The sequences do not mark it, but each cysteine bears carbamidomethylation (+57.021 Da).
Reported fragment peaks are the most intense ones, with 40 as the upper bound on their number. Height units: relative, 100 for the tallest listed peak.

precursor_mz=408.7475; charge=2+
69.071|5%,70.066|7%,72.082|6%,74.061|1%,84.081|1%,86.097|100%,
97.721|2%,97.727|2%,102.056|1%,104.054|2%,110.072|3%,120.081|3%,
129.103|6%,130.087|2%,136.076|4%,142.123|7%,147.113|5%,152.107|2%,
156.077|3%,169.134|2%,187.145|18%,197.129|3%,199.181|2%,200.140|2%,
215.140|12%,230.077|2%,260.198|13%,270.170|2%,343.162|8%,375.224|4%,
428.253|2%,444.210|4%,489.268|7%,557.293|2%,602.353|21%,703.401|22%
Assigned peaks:
- y1, 147.113
- y2, 260.198
- y3, 375.224
- y4, 489.268
- y5, 602.353
- y6, 703.401
- b2, 215.140
- b5, 557.293
- y1-18, 129.103
- y1-17, 130.087
- b2-18, 197.129
- a2, 187.145
- internal ND, 230.077
- internal LND, 343.162
- internal TLND, 444.210
- Imm-T, 74.061
- Imm-K-17, 84.081
- Imm-L/I, 86.097
Suggested sequence: ITLNDLK
P(correct): 0.70
Lower-ranked matches: ITAAEALK, probability 0.25
Observed mass: 815.480 Da

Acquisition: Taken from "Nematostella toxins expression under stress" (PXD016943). Sample species: Nematostella vectensis. The study asks how abiotic stress affects venom (toxin) production in the sea anemone Nematostella vectensis from populations along a latitudinal cline. For proteomics, female polyps from a Massachusetts and a North Carolina population were exposed to a combined stress (heat, salinity, UV) or kept at control conditions, and their proteomes were compared by label-free quantification, with control and stress samples run in pairs and technical triplicates. Conditions of this sample: material: whole polyps (3 females pooled); strain: North Carolina population; treatment: control (20 °C, normal conditions). Proteolytic enzyme: trypsin. Fragmentation: HCD; instrument: Q Exactive.